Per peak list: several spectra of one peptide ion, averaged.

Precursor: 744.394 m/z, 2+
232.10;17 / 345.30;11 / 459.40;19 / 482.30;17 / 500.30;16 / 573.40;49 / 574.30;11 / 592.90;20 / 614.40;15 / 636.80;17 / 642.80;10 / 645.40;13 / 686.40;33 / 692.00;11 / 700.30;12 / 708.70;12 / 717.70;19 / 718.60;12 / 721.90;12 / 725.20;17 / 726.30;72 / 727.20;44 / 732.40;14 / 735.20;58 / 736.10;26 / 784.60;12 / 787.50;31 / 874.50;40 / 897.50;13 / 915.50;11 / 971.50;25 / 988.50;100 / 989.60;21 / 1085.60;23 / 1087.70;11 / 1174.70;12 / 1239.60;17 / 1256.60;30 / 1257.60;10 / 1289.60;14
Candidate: VVDSVNSTLNNIGR
Probability correct: 99%
Other contenders: none
Chemical formula: C61H106N20O23 | Calculated monoisotopic mass: 1486.7740 Da | Cleavages seen: 11 of 13 | From protein: Repressor of RNA polymerase III transcription maf1 (maf1, O14109) | Residues: 121-134 | Species: Schizosaccharomyces pombe | Order not shown by the fragments: G13-R14
Labelled peaks: 232.10 = y2; 345.30 = y3; 459.40 = y4; 482.30 = b5-H2O; 500.30 = b5; 573.40 = y5; 574.30 = y5 isotope; 614.40 = b6; 645.40 = y12++; 686.40 = y6; 735.20 = precursor-H2O++; 787.50 = y7; 874.50 = y8; 897.50 = b9-H2O; 915.50 = b9; 971.50 = y9-NH3; 988.50 = y9; 989.60 = y9 isotope; 1087.70 = y10; 1174.70 = y11; 1239.60 = b12-NH3; 1256.60 = b12; 1257.60 = b12 isotope; 1289.60 = y12

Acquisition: The sample was sourced from Schizosaccharomyces pombe. Fragmentation used: CID. The fragment scans are low resolution (about ±0.5 m/z).